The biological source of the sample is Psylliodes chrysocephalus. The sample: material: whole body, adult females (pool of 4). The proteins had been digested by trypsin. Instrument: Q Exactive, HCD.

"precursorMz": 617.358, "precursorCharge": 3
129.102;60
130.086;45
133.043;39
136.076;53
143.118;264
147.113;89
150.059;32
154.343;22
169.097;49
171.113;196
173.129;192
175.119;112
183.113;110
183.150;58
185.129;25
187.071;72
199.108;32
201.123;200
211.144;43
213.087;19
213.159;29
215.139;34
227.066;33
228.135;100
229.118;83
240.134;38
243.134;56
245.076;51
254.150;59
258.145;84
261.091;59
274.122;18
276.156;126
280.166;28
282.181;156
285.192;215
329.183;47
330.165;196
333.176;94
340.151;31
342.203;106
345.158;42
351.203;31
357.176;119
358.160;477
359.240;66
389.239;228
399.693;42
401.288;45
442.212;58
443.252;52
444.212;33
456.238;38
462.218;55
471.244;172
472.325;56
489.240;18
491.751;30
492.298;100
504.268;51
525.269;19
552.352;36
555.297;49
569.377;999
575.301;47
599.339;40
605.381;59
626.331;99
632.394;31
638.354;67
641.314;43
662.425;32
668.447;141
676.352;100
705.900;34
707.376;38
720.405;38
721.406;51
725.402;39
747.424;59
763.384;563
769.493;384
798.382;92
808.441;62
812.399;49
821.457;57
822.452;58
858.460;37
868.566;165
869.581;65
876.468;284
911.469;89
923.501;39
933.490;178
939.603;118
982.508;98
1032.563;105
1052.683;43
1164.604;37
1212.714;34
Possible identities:
#1 AVGEPALC[+57.0215]LAVTVPLAIR - 0.99
PTMs: carbamidomethylation on C8 | Elemental formula: C83H144N22O23S | Calculated monoisotopic mass: 1849.0495 Da | Bonds covered: 14 of 17 | Precursor neutral mass: 1849.052 Da
Peak assignments: 569.38 = y5 | 769.49 = y7 | 143.12 = a2 | 285.19 = y5^2+ | 171.11 = b2 | 868.57 = y8 | 282.18 = internal PAL | 668.45 = y6 | 357.18 = b4 | 939.60 = y9 | 175.12 = y1 | 228.14 = b3 | 626.33 = internal PALC[+57.0215]LA | 982.51 = b10 | 798.38 = b8 | 911.47 = b9 | 638.35 = b7 | 359.24 = y3 | 442.21 = internal PALC[+57.0215] | 472.33 = y4 | 555.30 = internal PALC[+57.0215]L | 329.18 = a4 | 1052.68 = y10 | 345.16 = internal ALC[+57.0215] | 133.04 = Imm-C(cam) | 1164.60 = b12-H2O | 552.35 = y5-NH3 | 1212.71 = y11 | 525.27 = b6